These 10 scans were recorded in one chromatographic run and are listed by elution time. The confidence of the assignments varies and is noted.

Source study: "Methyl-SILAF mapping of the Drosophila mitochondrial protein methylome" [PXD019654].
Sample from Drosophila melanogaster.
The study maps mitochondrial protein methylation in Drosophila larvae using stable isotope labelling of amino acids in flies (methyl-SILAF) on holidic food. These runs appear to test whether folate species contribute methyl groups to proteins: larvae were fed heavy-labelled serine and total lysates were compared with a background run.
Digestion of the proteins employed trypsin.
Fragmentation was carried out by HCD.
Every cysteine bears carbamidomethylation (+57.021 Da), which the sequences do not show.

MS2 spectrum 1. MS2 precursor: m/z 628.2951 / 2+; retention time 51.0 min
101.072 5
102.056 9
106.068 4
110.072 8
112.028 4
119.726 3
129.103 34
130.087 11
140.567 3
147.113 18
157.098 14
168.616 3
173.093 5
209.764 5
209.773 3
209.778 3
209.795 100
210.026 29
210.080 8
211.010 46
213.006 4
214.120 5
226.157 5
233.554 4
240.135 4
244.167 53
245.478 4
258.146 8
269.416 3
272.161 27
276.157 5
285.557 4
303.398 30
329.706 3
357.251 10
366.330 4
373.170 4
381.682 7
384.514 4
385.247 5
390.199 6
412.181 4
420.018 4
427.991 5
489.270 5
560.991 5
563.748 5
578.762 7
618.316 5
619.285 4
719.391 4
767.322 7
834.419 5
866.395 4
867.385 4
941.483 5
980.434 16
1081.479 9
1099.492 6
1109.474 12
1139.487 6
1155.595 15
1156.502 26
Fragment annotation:
immonium E	102.056
a2	129.103
y1-NH3	130.087
y1	147.113
b2	157.098
b3	214.120
y2-H2O	258.146
y2	276.157
y3-NH3	373.170
y3	390.199
y4	489.270
y11(2+)	578.762
y5	618.316
p-H2O(2+)	619.285
b8	767.322
b9	866.395
b10	980.434
y10-H2O	1081.479
y10	1099.492
b11	1109.474
y11-NH3	1139.487
Proposed peptide: VGGSSEVEVNEK, carrying a sodium ion in place of a proton (+21.982 Da) at an undetermined site - very likely
Measured neutral mass: 1254.576 Da

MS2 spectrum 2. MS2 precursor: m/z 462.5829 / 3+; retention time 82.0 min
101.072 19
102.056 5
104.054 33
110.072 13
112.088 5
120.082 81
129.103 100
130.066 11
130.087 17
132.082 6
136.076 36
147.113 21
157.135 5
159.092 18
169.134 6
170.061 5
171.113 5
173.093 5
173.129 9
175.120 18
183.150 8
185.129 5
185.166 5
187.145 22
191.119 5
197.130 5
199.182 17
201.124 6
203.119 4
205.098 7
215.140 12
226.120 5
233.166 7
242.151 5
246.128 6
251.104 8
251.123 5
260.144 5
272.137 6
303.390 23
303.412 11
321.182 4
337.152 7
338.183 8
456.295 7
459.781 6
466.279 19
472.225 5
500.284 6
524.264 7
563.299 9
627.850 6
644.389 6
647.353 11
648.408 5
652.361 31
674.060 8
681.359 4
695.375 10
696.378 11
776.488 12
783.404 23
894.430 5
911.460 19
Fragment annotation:
immonium Q	101.072
immonium M	104.054
immonium R-NH3	112.088
y1-H2O	129.103
y1-NH3	130.087
immonium Y	136.076
y1	147.113
immonium W	159.092
b2	260.144
y3	466.279
y8(2+)	563.299
y4	652.361
y5	783.404
y6-NH3	894.430
y6	911.460
Proposed peptide: MKTLQMWYRK as its M+1 isotope - near certain
Theoretical neutral mass: 1383.7155 Da
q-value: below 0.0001
Measured neutral mass: 1384.727 Da (M+1 peak)
Residues the ladder does not order: M1-K2, T3-L4, Y8-R9

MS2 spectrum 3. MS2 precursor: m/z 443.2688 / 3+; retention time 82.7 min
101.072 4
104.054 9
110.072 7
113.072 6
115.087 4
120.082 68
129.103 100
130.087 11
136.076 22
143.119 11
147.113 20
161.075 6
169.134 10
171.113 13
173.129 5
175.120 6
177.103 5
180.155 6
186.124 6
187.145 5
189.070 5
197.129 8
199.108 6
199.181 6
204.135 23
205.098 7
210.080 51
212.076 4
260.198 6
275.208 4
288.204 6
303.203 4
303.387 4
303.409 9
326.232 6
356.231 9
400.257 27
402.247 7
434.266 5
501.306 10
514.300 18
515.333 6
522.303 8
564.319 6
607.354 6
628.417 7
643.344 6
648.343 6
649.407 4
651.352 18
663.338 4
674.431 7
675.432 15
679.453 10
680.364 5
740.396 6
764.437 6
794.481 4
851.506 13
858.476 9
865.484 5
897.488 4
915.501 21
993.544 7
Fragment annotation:
immonium M	104.054
y1-H2O	129.103
y1-NH3	130.087
a2	143.119
y1	147.113
b2	171.113
y2-H2O	186.124
y2	204.135
y3	303.203
int(GLKG)	356.231
y4	400.257
y5	501.306
y10(2+)	522.303
y12(2+)	607.354
y6	648.343
b7	679.453
y8-CH4SO	794.481
y9-CH4SO	851.506
y8	858.476
y9-H2O	897.488
y9	915.501
Proposed peptide: IGLKGPLM[Oxidation]TPVGK as its M+1 isotope - near certain
Theoretical neutral mass: 1325.7741 Da
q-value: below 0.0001
Measured neutral mass: 1326.785 Da (M+1 peak)
Residues the ladder does not order: P6-L7

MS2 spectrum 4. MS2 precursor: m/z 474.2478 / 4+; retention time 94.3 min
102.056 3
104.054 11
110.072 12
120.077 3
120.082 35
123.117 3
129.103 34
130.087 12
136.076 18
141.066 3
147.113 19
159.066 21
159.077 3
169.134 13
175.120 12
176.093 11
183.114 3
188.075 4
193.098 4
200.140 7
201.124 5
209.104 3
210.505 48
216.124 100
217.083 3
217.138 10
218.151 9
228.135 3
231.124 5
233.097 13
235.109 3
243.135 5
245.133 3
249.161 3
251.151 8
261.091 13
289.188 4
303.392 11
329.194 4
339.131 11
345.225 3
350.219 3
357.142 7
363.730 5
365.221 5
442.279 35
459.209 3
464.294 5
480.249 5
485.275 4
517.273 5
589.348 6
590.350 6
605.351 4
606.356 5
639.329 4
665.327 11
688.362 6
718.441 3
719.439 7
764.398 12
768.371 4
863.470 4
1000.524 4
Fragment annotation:
immonium E	102.056
immonium M	104.054
immonium H	110.072
immonium F	120.082
y1-H2O	129.103
y1-NH3	130.087
immonium Y	136.076
y1	147.113
y3(2+)	183.114
y2-H2O	200.140
y2-NH3	201.124
a2	217.138
y2	218.151
b2	245.133
y3	365.221
y4	480.249
y6	665.327
y7	764.398
y8	863.470
y9	1000.524
Proposed peptide: IMEYLDKHVVGQDFAK as its M+1 isotope - near certain
Theoretical neutral mass: 1891.9502 Da
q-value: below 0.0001
Measured neutral mass: 1892.962 Da (M+1 peak)
Residues the ladder does not order: I1-M2, E3-K7, G11-Q12

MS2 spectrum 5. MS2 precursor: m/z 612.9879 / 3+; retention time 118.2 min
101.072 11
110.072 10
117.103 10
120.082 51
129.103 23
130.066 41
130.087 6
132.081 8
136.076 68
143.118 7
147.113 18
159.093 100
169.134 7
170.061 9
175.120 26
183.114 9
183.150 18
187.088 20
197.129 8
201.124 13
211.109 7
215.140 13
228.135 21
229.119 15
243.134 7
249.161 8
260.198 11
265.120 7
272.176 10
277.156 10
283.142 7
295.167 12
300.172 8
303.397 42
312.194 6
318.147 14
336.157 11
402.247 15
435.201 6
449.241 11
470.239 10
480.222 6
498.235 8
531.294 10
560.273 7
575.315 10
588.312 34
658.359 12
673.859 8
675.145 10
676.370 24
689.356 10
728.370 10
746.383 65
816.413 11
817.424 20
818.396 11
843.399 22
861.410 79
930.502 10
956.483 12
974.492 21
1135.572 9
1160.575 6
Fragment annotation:
immonium Q	101.072
immonium Y	136.076
immonium W	159.093
y1	175.120
int(ID-CO)	201.124
b2-NH3	211.109
b2	228.135
int(ID)	229.119
int(YL-CO)	249.161
int(TY)	265.120
int(LW-CO)	272.176
int(YL)	277.156
int(LW)	300.172
int(ATY-H2O)	318.147
int(ATY)	336.157
y3	402.247
int(ATYL)	449.241
y4	531.294
y5	588.312
b6-H2O	658.359
b6	676.370
y6	689.356
y7-H2O	728.370
y7	746.383
y8-H2O	843.399
y8	861.410
y9-H2O	956.483
y9	974.492
y10	1160.575
Proposed peptide: VQATYLWIDGTGENIR as its M+1 isotope - near certain
Theoretical neutral mass: 1834.9214 Da
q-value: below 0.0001
Measured neutral mass: 1835.942 Da (M+1 peak)
Residues the ladder does not order: V1-Q2, A3-L6, N14-I15

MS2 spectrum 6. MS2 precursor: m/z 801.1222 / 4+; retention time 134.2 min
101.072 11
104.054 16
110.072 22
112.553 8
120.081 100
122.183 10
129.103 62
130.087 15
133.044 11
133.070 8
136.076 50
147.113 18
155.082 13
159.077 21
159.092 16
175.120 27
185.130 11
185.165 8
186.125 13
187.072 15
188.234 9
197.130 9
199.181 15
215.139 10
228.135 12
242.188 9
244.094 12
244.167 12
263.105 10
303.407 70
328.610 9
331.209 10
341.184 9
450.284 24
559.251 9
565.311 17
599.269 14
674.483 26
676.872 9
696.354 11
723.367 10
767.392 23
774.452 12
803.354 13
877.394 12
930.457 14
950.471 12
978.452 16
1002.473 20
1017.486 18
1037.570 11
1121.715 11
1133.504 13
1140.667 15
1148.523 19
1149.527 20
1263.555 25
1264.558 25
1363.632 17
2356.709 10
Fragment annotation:
immonium Q	101.072
immonium M	104.054
immonium F	120.081
y1-H2O	129.103
y1-NH3	130.087
immonium C(cam)	133.044
immonium Y	136.076
y1	147.113
b2	242.188
y3	450.284
y4	565.311
y5	696.354
y6	767.392
y13(2+)	803.354
y7	930.457
b9	1002.473
y8	1017.486
b10	1133.504
y9	1148.523
y9 isotope	1149.527
y10	1263.555
y10 isotope	1264.558
Proposed peptide: LKDAQNTCAMLTTFNEVDMSYAMDFRK as its M+1 isotope - very likely; alternatively LKDAQNTCAMLTTFN[Deamidated]EVDMSYAMDFRK - long shot
Theoretical neutral mass: 3199.4447 Da
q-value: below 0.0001
Measured neutral mass: 3200.460 Da (M+1 peak)
Residues the ladder does not order: L1-K2, D3-A9, L11-F14, N15-V17, F25-R26

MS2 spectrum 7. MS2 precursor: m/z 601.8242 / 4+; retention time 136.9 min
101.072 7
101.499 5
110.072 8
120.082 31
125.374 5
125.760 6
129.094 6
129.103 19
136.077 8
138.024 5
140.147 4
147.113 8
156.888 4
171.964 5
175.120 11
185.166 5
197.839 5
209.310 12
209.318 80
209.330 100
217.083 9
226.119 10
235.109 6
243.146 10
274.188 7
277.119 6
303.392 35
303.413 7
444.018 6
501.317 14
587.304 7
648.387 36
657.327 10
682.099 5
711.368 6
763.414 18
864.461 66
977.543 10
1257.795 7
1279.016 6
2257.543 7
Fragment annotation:
immonium Q	101.072
immonium H	110.072
immonium F	120.082
y1	175.120
b2-NH3	226.119
b2	243.146
y2	274.188
y4	501.317
b5	587.304
y5	648.387
b12(2+)	657.327
y6	763.414
y7	864.461
y8	977.543
Proposed peptide: NKVNMAVHSFGQIITDFNLVR as its M+1 isotope - near certain
Theoretical neutral mass: 2402.2529 Da
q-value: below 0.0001
Measured neutral mass: 2403.268 Da (M+1 peak)
Residues the ladder does not order: N1-K2, V3-M5, A6-Q12, N18-L19

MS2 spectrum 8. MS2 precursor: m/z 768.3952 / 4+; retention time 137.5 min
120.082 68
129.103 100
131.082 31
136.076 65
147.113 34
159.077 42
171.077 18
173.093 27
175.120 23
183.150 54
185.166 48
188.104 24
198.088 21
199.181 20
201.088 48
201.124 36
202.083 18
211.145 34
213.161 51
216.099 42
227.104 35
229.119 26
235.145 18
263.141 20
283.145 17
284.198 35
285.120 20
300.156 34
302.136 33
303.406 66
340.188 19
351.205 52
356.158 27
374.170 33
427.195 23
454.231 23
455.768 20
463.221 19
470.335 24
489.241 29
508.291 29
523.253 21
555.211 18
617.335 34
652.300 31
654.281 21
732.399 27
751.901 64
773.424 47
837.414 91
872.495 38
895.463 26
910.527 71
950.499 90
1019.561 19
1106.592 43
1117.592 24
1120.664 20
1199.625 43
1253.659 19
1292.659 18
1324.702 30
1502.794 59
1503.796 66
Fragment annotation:
immonium F	120.082
y1-H2O	129.103
a2	131.082
immonium Y	136.076
y1	147.113
b2	159.077
int(AEV)	300.156
int(TAE)	302.136
int(PIE)	340.188
y3	351.205
b4-H2O	356.158
b4	374.170
b5-H2O	427.195
int(PIEN)	454.231
int(AEVY)	463.221
y5	523.253
int(YFED)	555.211
y6	652.300
y14(2+)	751.901
y8	837.414
y16(2+)	872.495
y9	950.499
y20(2+)	1117.592
y12	1292.659
y14	1502.794
y14 isotope	1503.796
Proposed peptide: ASNTAEVYFEDVKIPIENVLGKEGDGFK as its M+1 isotope - very likely
Theoretical neutral mass: 3068.5342 Da
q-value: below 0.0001
Measured neutral mass: 3069.552 Da (M+1 peak)
Residues the ladder does not order: A1-S2, N3-T4, A5-Y8, F9-V12, K13-I14, P15-I16, E17-V19, G21-K22, G24-D25, G26-F27

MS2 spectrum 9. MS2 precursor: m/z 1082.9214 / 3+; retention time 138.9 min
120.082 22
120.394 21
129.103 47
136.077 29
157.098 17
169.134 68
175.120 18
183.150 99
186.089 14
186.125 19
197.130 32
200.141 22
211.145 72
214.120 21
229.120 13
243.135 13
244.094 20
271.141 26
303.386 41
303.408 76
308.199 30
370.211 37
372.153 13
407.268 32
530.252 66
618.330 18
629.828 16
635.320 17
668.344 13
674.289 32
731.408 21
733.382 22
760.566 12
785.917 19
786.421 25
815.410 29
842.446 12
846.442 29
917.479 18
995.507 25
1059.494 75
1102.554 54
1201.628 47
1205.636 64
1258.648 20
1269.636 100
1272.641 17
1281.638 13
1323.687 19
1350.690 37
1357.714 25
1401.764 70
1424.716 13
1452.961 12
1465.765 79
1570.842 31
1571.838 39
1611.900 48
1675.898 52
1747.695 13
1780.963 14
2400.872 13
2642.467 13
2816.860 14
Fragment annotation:
immonium F	120.082
int(VG-CO)	129.103
int(VG)	157.098
int(VP-CO)	169.134
y1	175.120
int(PI-CO)	183.150
int(GQ)	186.089
int(VN-CO)	186.125
int(VP)	197.130
int(PI)	211.145
int(VN)	214.120
int(ID)	229.120
int(EI)	243.135
int(NE)	244.094
int(GVN)	271.141
int(PIP)	308.199
int(VGVN)	370.211
int(DAGQ)	372.153
int(VPIP)	407.268
y9(2+)	530.252
b5	618.330
b12(2+)	629.828
y11(2+)	635.320
y6	668.344
b6	731.408
y13(2+)	733.382
b15(2+)	785.917
b15(2+) isotope	786.421
y7	815.410
b7	846.442
b8	917.479
y9	1059.494
b10	1102.554
b11	1201.628
y11-CH4SO	1205.636
b12	1258.648
y11	1269.636
y12-H2O	1350.690
b13	1357.714
y13-CH4SO	1401.764
y13	1465.765
b15	1570.842
b15 isotope	1571.838
y15-CH4SO	1611.900
y15	1675.898
b17	1780.963
Proposed peptide: KFVNEIDAGQVGVNVPIPVPLPM[Oxidation]FSFTGTR as its M+1 isotope - very likely
Theoretical neutral mass: 3244.6955 Da
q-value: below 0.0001
Measured neutral mass: 3245.742 Da (M+1 peak)
Residues the ladder does not order: K1-E5, G9-Q10, N14-V15, P16-I17, P18-V19, P20-L21, P22-M23, S25-T29

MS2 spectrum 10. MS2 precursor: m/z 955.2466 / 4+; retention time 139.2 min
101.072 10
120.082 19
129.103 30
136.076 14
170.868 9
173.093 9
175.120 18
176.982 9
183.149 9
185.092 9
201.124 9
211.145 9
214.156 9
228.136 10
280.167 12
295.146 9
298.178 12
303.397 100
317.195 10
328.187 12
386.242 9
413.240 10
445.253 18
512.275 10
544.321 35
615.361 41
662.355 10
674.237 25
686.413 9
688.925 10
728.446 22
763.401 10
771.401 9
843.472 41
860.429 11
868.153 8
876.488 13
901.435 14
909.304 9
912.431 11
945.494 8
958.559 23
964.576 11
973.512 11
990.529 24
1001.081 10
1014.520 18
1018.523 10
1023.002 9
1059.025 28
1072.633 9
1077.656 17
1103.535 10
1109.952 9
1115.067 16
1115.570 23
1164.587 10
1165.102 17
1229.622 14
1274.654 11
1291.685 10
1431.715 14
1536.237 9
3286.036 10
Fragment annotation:
immonium Q	101.072
immonium F	120.082
y1	175.120
y3	317.195
b4	386.242
int(AEVI)	413.240
y4	445.253
y5	544.321
y6	615.361
b6	662.355
y7	728.446
b7	763.401
y8	843.472
b8	876.488
b9-NH3	973.512
b9	990.529
y18(2+)	1023.002
y20(2+)	1115.067
y20(2+) isotope	1115.570
Proposed peptide: SGKIFETINPTTAEVIAEIQCADKEDIDIAVQAAR as its M+1 isotope - likely; alternatively SGKIFETINPTTAEVIAEIQ[Deamidated]CADKEDIDIAVQAAR - long shot
Measured neutral mass: 3816.957 Da (M+1 peak)